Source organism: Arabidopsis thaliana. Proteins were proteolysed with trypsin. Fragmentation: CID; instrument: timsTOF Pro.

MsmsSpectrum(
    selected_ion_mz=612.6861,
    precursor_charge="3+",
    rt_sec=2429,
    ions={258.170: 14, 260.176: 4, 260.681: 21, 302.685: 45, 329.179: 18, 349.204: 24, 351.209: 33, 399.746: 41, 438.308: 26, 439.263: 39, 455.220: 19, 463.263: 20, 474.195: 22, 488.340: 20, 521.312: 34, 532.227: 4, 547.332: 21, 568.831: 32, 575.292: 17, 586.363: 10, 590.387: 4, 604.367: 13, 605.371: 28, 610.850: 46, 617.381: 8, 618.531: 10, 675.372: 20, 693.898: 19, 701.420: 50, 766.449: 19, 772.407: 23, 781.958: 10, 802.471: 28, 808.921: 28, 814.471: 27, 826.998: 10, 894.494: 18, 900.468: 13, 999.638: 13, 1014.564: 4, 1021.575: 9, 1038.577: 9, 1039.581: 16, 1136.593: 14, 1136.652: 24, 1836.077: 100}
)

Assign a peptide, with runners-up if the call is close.
HAKLPGPPPPVEEVLQK
Est. probability: 0.99

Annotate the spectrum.
1038.577 [y9], 693.898 [y13++], 814.471 [y15++], 547.332 [b5], 604.367 [b6], 302.685 [b6++], 701.420 [b7], 351.209 [b7++], 399.746 [b8++], 610.850 [b12++], 675.372 [b13++], 1021.575 [y9-NH3], 586.363 [b6-H2O], 439.263 [b9-H2O++], 455.220 [internal PVEE]